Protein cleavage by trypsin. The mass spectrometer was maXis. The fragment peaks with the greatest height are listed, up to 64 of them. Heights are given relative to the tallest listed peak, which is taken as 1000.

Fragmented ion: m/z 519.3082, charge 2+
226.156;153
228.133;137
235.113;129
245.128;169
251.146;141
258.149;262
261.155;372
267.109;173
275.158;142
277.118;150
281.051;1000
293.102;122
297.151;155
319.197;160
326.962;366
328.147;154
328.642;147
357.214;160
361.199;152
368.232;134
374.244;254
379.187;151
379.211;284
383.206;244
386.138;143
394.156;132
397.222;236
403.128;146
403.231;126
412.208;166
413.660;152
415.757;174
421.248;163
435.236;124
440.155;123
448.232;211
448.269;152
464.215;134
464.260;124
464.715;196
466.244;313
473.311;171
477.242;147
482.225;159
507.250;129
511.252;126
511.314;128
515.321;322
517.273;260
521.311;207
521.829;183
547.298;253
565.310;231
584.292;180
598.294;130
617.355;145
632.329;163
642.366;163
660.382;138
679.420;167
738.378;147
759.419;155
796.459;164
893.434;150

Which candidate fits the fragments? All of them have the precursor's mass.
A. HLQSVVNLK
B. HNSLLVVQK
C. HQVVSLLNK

A, that is, HLQSVVNLK. Count of matched b and y ions: 5 for A, 3 for B and 3 for C.

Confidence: firm
Ion assignments: 374.244 [y3], 473.311 [y4], 379.211 [b3], 466.244 [b4], 565.310 [b5], 357.214 [y3-NH3], 361.199 [b3-H2O], 448.232 [b4-H2O], 547.298 [b5-H2O]